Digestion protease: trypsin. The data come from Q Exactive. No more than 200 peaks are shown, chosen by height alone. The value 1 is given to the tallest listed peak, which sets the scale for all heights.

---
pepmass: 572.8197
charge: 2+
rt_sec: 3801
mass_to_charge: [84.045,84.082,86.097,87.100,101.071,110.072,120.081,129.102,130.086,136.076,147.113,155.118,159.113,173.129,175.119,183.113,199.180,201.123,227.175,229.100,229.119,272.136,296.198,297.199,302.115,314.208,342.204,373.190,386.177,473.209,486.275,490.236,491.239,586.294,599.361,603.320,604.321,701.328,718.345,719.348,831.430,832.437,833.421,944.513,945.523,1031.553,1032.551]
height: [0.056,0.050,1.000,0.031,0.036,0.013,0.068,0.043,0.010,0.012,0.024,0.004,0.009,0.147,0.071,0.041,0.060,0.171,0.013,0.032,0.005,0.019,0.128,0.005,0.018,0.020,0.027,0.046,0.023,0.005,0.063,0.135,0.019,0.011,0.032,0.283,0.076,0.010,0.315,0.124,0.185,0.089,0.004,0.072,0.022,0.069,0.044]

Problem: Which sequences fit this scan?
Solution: LSLLDLSNNR
How sure: 0.99

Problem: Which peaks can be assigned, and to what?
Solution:
86.097 immonium L/I
718.345 y6+
603.320 y5+
831.430 y7+
201.123 b2+
173.129 a2+
490.236 y4+
296.198 b3-H2O+
719.348 y6+ isotope
832.437 y7+ isotope
604.321 y5+ isotope
944.513 y8+
175.119 y1+
1031.553 y9+
199.180 internal LL-CO
1032.551 y9+ isotope
183.113 b2-H2O+
87.100 immonium L/I isotope
342.204 internal LLD
386.177 y3-NH3+
945.523 y8+ isotope
314.208 b3+
491.239 y4+ isotope
272.136 y2-NH3+
227.175 internal LL
586.294 y5-NH3+
701.328 y6-NH3+
229.119 internal LD
473.209 y4-NH3+
297.199 b3-H2O+ isotope

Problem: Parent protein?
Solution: Receptor-like protein kinase 7 (RLK7, F4I2N7), residues 555 to 564 (not unique: other genes encoding it, 3).

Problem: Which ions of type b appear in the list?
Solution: b2 and b3.

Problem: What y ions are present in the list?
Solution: y1, y4, y5, y6, y7, y8 and y9.